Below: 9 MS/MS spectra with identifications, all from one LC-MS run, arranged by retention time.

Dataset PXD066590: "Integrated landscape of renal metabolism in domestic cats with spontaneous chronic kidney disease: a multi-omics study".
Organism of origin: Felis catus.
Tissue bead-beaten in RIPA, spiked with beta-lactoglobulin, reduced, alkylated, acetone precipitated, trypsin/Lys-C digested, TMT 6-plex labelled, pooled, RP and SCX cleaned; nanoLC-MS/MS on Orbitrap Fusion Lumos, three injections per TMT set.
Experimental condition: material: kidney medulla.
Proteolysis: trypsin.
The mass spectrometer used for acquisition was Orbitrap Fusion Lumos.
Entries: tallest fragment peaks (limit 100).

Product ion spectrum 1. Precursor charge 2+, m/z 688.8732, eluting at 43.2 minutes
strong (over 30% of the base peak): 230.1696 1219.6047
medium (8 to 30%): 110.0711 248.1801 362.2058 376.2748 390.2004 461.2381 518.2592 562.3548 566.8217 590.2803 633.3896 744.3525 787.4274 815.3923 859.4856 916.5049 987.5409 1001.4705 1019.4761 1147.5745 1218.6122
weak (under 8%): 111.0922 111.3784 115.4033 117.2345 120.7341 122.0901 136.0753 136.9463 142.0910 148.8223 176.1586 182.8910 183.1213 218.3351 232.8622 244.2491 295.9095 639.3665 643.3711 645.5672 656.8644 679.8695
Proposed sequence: [+229.1629]-C[+57.0215]AGPEAWK[+229.1629] (99%)
Backbone bonds with an ion: 6 of 7
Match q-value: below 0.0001
Peak identities: {"whole tag": 230.17, "a1": 362.21, "y1": 376.27, "b1": 390.20, "b2": 461.24, "b3": 518.26, "y2": 562.35, "y3": 633.39, "prec-H2O++": 679.87, "b5": 744.35, "b6": 815.39, "y5": 859.49, "y6": 916.50, "y7": 987.54, "b7": 1001.47}

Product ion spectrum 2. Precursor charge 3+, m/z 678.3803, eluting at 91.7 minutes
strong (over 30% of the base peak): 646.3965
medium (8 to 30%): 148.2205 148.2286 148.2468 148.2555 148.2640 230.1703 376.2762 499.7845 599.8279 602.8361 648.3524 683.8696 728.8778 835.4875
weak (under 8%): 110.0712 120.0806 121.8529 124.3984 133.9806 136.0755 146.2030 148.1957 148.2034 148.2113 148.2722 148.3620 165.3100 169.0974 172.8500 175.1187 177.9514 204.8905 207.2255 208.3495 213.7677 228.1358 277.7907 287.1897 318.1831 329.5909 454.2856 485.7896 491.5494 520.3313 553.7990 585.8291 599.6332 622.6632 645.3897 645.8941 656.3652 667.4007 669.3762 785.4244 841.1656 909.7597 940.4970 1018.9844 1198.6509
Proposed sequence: [+229.1629]-RIELPC[+57.0215]AEPAFGSK[+229.1629] (90%)
Backbone bonds with an ion: 6 of 13
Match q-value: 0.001
Peak identities: {"imm(F)": 120.08, "whole tag": 230.17, "y1": 376.28, "b6++": 499.78, "y3": 520.33, "b8++": 599.83, "b9++": 648.35, "y4": 667.40, "b10++": 683.87, "y6": 835.49, "b8": 1198.65}

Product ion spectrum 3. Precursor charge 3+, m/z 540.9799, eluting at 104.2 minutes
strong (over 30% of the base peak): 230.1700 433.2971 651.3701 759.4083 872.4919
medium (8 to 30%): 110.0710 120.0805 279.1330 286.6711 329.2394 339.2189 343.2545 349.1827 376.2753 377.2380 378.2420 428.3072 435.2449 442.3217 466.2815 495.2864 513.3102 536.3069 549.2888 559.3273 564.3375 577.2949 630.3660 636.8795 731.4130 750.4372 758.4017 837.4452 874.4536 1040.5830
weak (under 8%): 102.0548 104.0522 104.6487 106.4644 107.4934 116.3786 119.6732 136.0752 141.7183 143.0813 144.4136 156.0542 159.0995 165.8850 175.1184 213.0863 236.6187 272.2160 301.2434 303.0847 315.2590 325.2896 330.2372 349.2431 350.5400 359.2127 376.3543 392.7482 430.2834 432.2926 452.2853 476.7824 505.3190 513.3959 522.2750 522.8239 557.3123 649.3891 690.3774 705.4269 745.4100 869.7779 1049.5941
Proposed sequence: [+229.1629]-RADLVFIIDSSR (90%)
Backbone bonds with an ion: 6 of 11
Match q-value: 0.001
Peak identities: {"imm(F)": 120.08, "y1": 175.12, "whole tag": 230.17, "b3++": 286.67, "y3": 349.18, "y9+++": 350.54, "b5++": 392.75, "b6++": 466.28, "b7++": 522.82, "y5": 577.29, "b9++": 636.88, "y6": 690.38, "y7": 837.45, "y9": 1049.59}
Another precursor seems to contribute: [+229.1629]-VTEAEIVSMGK[+229.1629]/3 at m/z 541.31, with y1 376.28, b2 430.28, y2 433.30, b3 559.33, y3 564.34, b4 630.37, y4 651.37, y5 750.44, b5 759.41, b6 872.49

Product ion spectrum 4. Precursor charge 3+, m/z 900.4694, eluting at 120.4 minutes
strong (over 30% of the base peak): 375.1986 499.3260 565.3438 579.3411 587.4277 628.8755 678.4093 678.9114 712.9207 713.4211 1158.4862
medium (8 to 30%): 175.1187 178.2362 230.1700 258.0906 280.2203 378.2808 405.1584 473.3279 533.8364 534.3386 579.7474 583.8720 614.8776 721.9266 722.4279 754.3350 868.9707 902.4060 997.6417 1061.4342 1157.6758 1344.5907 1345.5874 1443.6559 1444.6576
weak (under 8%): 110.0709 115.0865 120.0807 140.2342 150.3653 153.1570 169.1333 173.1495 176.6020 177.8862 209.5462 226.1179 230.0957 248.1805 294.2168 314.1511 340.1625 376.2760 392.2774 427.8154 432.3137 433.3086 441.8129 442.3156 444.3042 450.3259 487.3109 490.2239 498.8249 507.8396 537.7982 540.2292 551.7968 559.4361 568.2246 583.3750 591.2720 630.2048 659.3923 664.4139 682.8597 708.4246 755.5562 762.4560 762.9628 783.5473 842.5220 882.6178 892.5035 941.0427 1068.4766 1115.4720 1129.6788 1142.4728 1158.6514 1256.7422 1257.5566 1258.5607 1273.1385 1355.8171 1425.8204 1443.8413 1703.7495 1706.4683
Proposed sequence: [+229.1629]-K[+229.1629]PVVDC[+57.0215]VVSVPC[+57.0215]FYTDAER (99%)
Backbone bonds with an ion: 15 of 18
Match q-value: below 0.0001
Peak identities: {"imm(F)": 120.08, "y1": 175.12, "int PC[+57.0215]-CO": 230.10, "whole tag": 230.17, "int PC[+57.0215]": 258.09, "b1++": 294.22, "y3": 375.20, "b3++": 392.28, "int PC[+57.0215]F": 405.16, "b4++": 441.81, "b4++ isotope": 442.32, "y4": 490.22, "b5++": 499.33, "a1": 559.44, "int PC[+57.0215]FY": 568.22, "b6++": 579.34, "y9++": 579.75, "b1": 587.43, "y5": 591.27, "b7++": 628.88, "b8++": 678.41, "b8++ isotope": 678.91, "b9-H2O++": 712.92, "b9-H2O++ isotope": 713.42, "b9++": 721.93, "b9++ isotope": 722.43, "y6": 754.34, "a3": 755.56, "b10-H2O++": 762.46, "b10-H2O++ isotope": 762.96, "b3": 783.55, "b4": 882.62, "b5": 997.64, "y8": 1061.43, "a6": 1129.68, "b6": 1157.68, "y9": 1158.49, "b7": 1256.74, "y10": 1257.56, "y10 isotope": 1258.56, "y11": 1344.59, "y11 isotope": 1345.59, "b8": 1355.82, "b9-NH3": 1425.82, "y12": 1443.66, "y12 isotope": 1444.66}

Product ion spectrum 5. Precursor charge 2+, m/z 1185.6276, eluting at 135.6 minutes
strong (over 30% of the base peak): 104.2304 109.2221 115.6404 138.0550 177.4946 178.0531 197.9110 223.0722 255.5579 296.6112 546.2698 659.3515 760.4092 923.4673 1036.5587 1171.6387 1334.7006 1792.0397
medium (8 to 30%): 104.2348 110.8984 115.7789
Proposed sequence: [+229.1629]-DGSGLTYIYPGTSNVILGGTR (90%)
Backbone bonds with an ion: 6 of 20
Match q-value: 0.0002
Peak identities: {"b4": 546.27, "b5": 659.35, "b6": 760.41, "b7": 923.47, "b8": 1036.56, "y12": 1171.64, "y13": 1334.70}

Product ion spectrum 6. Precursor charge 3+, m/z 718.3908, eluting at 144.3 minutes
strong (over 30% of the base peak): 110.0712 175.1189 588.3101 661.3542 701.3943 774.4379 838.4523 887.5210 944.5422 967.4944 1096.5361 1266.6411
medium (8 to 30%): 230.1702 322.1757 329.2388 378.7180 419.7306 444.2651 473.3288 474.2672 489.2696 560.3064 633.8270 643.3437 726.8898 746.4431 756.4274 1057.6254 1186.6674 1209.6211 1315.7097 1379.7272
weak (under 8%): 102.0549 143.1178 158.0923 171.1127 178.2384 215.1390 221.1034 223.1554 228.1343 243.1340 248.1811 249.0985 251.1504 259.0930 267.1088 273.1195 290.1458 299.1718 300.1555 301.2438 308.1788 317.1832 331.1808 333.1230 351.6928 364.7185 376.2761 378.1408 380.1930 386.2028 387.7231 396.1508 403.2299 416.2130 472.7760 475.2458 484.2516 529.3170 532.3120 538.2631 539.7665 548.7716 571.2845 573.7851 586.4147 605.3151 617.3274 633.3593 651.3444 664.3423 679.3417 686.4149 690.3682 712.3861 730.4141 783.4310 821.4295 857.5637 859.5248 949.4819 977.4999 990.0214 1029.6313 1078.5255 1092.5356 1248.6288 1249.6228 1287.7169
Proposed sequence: [+229.1629]-VC[+57.0215]ATLLGLEEHLNALDR (99%)
Backbone bonds with an ion: 16 of 16
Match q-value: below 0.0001
Peak identities: {"imm(E)": 102.05, "imm(H)": 110.07, "int LG-CO": 143.12, "y1-NH3": 158.09, "int LG": 171.11, "y1": 175.12, "int TL": 215.14, "int HL-CO": 223.16, "int LN": 228.13, "whole tag": 230.17, "int LE": 243.13, "int EH-H2O": 249.10, "int HL": 251.15, "int EE": 259.09, "int EH": 267.11, "y2-NH3": 273.12, "y2": 290.15, "int LNA": 299.17, "int GLE": 300.16, "a1": 301.24, "b1": 329.24, "int C[+57.0215]AT": 333.12, "int EEH-H2O": 378.14, "int EHL": 380.19, "y3-NH3": 386.20, "int EEH": 396.15, "y3": 403.23, "y7++": 419.73, "y4": 474.27, "y8-H2O++": 475.25, "y8++": 484.25, "b2": 489.27, "a3": 532.31, "y9-H2O++": 539.77, "y9++": 548.77, "b3": 560.31, "y5-NH3": 571.28, "y5": 588.31, "y10++": 605.32, "a4": 633.36, "y11++": 633.83, "b4-H2O": 643.34, "b4": 661.35, "y12++": 690.37, "y6": 701.39, "prec-H2O+++": 712.39, "b11++": 726.89, "a5": 746.44, "b5-H2O": 756.43, "b5": 774.44, "b12++": 783.43, "y7-NH3": 821.43, "y7": 838.45, "a6": 859.52, "b6": 887.52, "b7": 944.54, "y8-H2O": 949.48, "y8": 967.49, "b16++": 990.02, "a8": 1029.63, "b8": 1057.63, "y9-H2O": 1078.53, "y9": 1096.54, "b9": 1186.67, "y10": 1209.62, "y11-H2O": 1248.63, "y11-NH3": 1249.62, "y11": 1266.64, "a10": 1287.72, "b10": 1315.71, "y12": 1379.73}

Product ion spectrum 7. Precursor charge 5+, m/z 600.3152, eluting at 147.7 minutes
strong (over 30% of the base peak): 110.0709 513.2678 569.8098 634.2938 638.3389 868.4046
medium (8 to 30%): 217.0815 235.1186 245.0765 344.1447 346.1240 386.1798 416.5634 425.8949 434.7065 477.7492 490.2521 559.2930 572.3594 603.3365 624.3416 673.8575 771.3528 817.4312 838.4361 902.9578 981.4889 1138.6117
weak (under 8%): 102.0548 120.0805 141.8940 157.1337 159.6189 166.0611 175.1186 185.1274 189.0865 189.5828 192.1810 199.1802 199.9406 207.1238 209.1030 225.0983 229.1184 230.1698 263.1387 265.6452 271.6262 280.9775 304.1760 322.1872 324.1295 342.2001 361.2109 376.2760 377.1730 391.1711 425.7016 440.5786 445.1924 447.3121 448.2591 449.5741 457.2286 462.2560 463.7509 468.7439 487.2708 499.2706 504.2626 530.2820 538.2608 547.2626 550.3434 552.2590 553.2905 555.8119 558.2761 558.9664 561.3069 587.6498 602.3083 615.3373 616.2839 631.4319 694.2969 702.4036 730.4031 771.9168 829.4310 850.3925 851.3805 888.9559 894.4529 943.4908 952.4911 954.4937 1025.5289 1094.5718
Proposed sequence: [+229.1629]-MEIVDHALHALTDEVIIPHSGWER (99%)
Backbone bonds with an ion: 20 of 23
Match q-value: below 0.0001
Peak identities: {"imm(E)": 102.05, "imm(H)": 110.07, "int AL-CO": 157.13, "y1": 175.12, "int AL": 185.13, "int TD-CO": 189.09, "int PH-CO": 207.12, "int HA": 209.10, "int TD": 217.08, "int HS": 225.10, "int EV": 229.12, "whole tag": 230.17, "int PH": 235.12, "int DE": 245.08, "int HAL": 322.19, "int DHA": 324.13, "int EIV": 342.20, "int DEV": 344.14, "int TDE": 346.12, "b1": 361.21, "y6-H2O++": 377.17, "y6++": 386.18, "y7-H2O++": 425.70, "b9+++": 425.89, "y7++": 434.71, "int TDEV": 445.19, "b10+++": 449.57, "int EIVD": 457.23, "a2": 462.26, "b6-H2O++": 468.74, "b6++": 477.75, "b11+++": 487.27, "b2": 490.25, "b7-H2O++": 504.26, "b7++": 513.27, "y4": 547.26, "b13+++": 559.29, "b8++": 569.81, "b14+++": 602.31, "b3": 603.34, "y5-H2O": 616.28, "y5": 634.29, "b9++": 638.34, "b10++": 673.86, "int PHSGWE": 694.30, "b4": 702.40, "b11++": 730.40, "y6": 771.35, "b12-H2O++": 771.92, "b5": 817.43, "b13-H2O++": 829.43, "b13++": 838.44, "y7-H2O": 850.39, "y7-NH3": 851.38, "y7": 868.40, "b14++": 902.96, "b15-H2O++": 943.49, "b15++": 952.49, "b6": 954.49, "y8": 981.49, "b7": 1025.53, "y9": 1094.57, "b8": 1138.61}

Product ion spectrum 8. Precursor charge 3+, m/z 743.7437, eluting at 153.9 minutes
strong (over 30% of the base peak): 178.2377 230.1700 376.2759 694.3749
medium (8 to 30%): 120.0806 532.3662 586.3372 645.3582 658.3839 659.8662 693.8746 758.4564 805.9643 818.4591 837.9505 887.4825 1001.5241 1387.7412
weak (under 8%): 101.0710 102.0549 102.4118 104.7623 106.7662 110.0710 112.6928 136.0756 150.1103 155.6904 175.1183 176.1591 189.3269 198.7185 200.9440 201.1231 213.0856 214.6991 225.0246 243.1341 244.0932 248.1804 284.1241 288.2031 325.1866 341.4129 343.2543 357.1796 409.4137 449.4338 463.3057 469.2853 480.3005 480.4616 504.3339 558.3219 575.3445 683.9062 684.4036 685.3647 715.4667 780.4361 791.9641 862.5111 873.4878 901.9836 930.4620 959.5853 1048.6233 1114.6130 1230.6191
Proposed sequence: [+229.1629]-WAASLENLLEDPEGVK[+229.1629] (99%)
Backbone bonds with an ion: 9 of 15
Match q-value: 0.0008
Peak identities: {"imm(E)": 102.05, "whole tag": 230.17, "int PEG": 284.12, "int LEN": 357.18, "y1": 376.28, "y3": 532.37, "b3": 558.32, "b4": 645.36, "y5": 758.46, "y6": 873.49, "b6": 887.48, "b7": 1001.52, "b8": 1114.61}

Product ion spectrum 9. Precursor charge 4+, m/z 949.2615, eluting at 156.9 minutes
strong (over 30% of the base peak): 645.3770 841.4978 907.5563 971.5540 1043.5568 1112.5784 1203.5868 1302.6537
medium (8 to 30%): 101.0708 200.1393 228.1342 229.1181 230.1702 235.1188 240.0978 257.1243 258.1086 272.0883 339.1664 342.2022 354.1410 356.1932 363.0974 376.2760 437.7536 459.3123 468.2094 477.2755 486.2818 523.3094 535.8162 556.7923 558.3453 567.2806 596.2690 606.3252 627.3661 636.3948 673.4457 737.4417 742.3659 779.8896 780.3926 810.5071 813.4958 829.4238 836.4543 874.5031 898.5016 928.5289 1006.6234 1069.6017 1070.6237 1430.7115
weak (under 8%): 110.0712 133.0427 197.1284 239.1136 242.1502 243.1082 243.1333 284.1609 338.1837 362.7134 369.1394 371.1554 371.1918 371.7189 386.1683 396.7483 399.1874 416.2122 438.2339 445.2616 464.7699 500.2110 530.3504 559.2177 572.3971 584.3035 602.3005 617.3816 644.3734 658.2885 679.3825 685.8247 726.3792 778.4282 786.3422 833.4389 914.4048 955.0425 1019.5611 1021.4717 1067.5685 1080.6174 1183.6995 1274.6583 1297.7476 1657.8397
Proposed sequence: [+229.1629]-TNLSPVSDC[+57.0215]VQQVVELLQEQNIVPHTIM[+15.9949]K[+229.1629] (99%)
Backbone bonds with an ion: 22 of 28
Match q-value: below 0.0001
Peak identities: {"imm(Q)": 101.07, "imm(H)": 110.07, "imm(C(cam))": 133.04, "int PV": 197.13, "int NL-CO": 200.14, "int NL": 228.13, "int VE": 229.12, "whole tag": 230.17, "int PH": 235.12, "int HT": 239.11, "int QE-H2O": 240.10, "int LQ": 242.15, "int QN": 243.11, "int EL": 243.13, "int QQ": 257.12, "int QE": 258.11, "int SPV": 284.16, "int VEL": 342.20, "int VQQ": 356.19, "int SDC[+57.0215]": 363.10, "int LQE": 371.19, "y1": 376.28, "int QEQ": 386.17, "int PVSD": 399.19, "y5++": 437.75, "b2": 445.26, "y2-CH4SO": 459.31, "y6-H2O++": 477.28, "y6++": 486.28, "int QEQN": 500.21, "y2": 523.31, "a3": 530.35, "y7++": 535.82, "b3": 558.35, "int PVSDC[+57.0215]": 559.22, "y3-CH4SO": 572.40, "a4": 617.38, "b4-H2O": 627.37, "y3": 636.39, "b4": 645.38, "int PVSDC[+57.0215]V": 658.29, "y4-CH4SO": 673.45, "y4": 737.44, "y5-CH4SO": 810.51, "y12-NH3++": 833.44, "b6": 841.50, "y5": 874.50, "y13++": 898.50, "y6-CH4SO": 907.56, "b7": 928.53, "y14++": 955.04, "y6": 971.55, "y7-CH4SO": 1006.62, "y15++": 1019.56, "b8": 1043.56, "y7": 1070.62, "y8": 1183.70, "b9": 1203.59, "a10": 1274.66, "y9": 1297.75, "b10": 1302.65, "b11": 1430.71, "b13": 1657.84}